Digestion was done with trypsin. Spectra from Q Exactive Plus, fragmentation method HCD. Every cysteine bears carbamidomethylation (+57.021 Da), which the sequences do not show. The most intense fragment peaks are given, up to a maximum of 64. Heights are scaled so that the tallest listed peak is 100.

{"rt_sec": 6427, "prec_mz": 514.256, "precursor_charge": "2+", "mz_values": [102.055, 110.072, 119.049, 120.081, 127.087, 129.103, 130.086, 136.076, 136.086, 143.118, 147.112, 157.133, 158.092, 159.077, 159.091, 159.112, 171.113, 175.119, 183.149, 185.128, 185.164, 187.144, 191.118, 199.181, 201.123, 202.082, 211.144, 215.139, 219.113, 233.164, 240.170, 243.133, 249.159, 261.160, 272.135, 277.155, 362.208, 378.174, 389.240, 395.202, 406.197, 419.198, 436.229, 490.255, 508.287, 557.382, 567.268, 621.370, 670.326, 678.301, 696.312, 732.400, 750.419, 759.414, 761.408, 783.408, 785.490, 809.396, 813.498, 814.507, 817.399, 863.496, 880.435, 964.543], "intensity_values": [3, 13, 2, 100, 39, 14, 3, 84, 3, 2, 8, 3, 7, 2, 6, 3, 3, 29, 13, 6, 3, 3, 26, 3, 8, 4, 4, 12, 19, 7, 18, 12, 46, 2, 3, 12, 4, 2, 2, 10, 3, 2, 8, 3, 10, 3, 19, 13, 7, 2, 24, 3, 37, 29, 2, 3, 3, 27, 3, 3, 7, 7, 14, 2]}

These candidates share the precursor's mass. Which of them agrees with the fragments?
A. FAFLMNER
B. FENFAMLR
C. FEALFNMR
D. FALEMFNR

FALEMFNR, option D. Number of matched b and y ions: 4 for A, 2 for B, 3 for C and 7 for D.

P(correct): 0.99
Fragment assignments: 175.12: y(1), 436.23: y(3), 567.27: y(4), 696.31: y(5), 809.40: y(6), 880.44: y(7), 219.11: b(2), 158.09: y(1)-NH3, 272.14: y(2)-NH3, 678.30: y(5)-H2O, 191.12: a(2), 102.06: immonium E, 120.08: immonium F
Probable co-eluting peptide: YLELLGYR, 2+, precursor 513.78. Ions: 277.16: b(2), 395.20: y(3), 406.20: b(3), 508.29: y(4), 621.37: y(5), 863.50: y(7)